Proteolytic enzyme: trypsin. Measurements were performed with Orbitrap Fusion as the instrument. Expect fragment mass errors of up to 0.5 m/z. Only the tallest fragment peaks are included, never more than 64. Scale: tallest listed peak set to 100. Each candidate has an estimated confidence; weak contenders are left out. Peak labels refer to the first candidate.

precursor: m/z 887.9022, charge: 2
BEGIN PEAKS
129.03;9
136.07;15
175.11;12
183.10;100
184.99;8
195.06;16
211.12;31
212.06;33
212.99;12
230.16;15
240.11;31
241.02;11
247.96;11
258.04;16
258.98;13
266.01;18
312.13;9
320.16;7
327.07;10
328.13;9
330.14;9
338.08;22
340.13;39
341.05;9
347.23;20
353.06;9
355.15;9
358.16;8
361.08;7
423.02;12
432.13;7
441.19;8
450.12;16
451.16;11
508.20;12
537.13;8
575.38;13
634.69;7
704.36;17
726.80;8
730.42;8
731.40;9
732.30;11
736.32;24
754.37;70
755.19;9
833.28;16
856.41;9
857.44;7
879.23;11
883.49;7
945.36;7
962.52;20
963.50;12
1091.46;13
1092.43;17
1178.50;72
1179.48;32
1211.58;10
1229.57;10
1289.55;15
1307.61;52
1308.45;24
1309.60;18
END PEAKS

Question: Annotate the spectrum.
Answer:
175.11 y1
347.23 y3
575.38 y5
704.36 y6
833.28 y7
962.52 y8
1091.46 y9
1178.50 y10
1307.61 y11
258.04 b2
355.15 b3
330.14 y3-NH3
945.36 y8-NH3
537.13 y9-H2O 2+
1289.55 y11-H2O
240.11 b2-H2O
338.08 b3-NH3
230.16 a2
327.07 a3
879.23 p-H2O 2+
963.50 y8 M+1
1179.48 y10 M+1
1308.45 y11 M+1

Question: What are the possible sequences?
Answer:
1) QEPIESEEEEVEATR (0.99)

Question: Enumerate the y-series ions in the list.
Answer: y1, y3, y5, y6, y7, y8, y9, y10 and y11.

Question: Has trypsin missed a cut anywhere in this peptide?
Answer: No missed sites.

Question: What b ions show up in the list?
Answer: b2 and b3.

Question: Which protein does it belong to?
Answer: Histone deacetylase 4 (Hdac4, Q99P99), residues 558 to 572.